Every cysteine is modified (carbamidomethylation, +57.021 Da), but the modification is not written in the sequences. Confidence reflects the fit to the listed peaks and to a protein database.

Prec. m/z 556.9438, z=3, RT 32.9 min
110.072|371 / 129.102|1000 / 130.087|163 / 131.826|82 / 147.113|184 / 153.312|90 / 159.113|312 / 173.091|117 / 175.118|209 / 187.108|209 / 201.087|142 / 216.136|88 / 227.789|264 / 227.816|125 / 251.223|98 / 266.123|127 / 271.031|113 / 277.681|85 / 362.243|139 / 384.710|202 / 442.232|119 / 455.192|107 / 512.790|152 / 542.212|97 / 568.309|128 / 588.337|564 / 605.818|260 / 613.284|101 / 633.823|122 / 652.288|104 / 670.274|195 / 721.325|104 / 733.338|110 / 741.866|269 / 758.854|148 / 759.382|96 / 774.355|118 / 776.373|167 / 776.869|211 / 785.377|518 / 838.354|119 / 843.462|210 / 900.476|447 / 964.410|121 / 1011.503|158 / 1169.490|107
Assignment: VSSETHQGPGTPESKK
Est. probability: 99%
Modifications: none
Monoisotopic mass: 1667.8115 Da
Matched intensity: 62%
Taxon: Mus musculus
Order taken from the database: S3-E4, T5-Q7, P9-T11, P12-E13, S14-K15
Assigned peaks: imm. H (110.072), y(1)-H2O (129.102), y(1)-NH3 (130.087), y(1) (147.113), a(2) (159.113), b(2) (187.108), int(SK) (216.136), int(HQ) (266.123), y(3) (362.243), y(9)-NH3^2+ (442.232), int(SETH) (455.192), y(5) (588.337), y(12)^2+ (633.823), y(14)-NH3^2+ (733.338), y(14)^2+ (741.866), y(15)-H2O^2+ (776.373), y(15)-NH3^2+ (776.869), y(15)^2+ (785.377), y(8) (843.462), y(9) (900.476), y(10)-NH3 (1011.503)

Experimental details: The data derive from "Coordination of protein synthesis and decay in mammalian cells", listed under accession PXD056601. In terms of species, the sample is from Mus musculus. The protein sample was treated with trypsin for digestion. Recorded with HCD fragmentation (instrument: Orbitrap Exploris 480).